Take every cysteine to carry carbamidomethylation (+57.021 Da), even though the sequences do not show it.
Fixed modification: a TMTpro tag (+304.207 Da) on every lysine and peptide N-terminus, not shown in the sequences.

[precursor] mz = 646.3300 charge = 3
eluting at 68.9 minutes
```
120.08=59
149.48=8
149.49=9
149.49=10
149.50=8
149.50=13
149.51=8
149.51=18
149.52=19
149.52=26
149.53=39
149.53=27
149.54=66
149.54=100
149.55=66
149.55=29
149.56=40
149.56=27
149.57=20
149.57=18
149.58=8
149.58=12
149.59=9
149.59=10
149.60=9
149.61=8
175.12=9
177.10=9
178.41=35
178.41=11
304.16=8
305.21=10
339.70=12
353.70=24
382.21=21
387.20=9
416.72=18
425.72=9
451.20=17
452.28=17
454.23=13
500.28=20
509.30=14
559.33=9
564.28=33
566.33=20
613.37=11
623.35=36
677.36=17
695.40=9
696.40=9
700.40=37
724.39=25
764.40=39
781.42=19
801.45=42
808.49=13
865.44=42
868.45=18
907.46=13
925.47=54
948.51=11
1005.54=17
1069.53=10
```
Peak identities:
y1+ +R	175.12
y2+ +E	304.16
y3+ +M[Oxidation]	451.20
y4+ +L	564.28
y5+ +L	677.36
y6+ +S	764.40
y7+ +T	865.44
y9+ +GF	1069.53
b1+ +F	452.28
b2+ +G	509.30
b3+ +G	566.33
b4+ +G	623.35
b5+ +T	724.39
b6+ +G	781.42
b7+ +S	868.45
b8+ +G	925.47
y3-CH4SO+	387.20
y4-CH4SO+	500.28
y5-CH4SO+	613.37
y6-CH4SO+	700.40
y7-CH4SO+	801.45
y8-CH4SO+	948.51
y9-CH4SO+	1005.54
b8-H2O+	907.46
a5+	696.40
imm. F	120.08
whole tag	305.21
Peptide: FGGGTGSGFTSLLM[Oxidation]ER (secure, 99%)
Modified residues: oxidation on M14
Calculated monoisotopic mass: 1935.9685 Da
Mass error: -0.2 ppm
Backbone bonds with an ion: 15 of 15
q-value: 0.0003
Peptide ends: one end was not made by the enzyme

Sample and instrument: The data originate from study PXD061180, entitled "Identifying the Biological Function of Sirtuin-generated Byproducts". Sampled organism(s): Homo sapiens. Sample details: strain: HCT116; material: cell lysate; extract: soluble fraction after 48-58 °C heat gradient; multiplexed treatments: water control, O-acetyl-ADP-ribose, ADP-ribose, nicotinamide, NAD, AMP (1 mM each). Digestion protease: trypsin. Spectra from Orbitrap Fusion Lumos, fragmentation method HCD.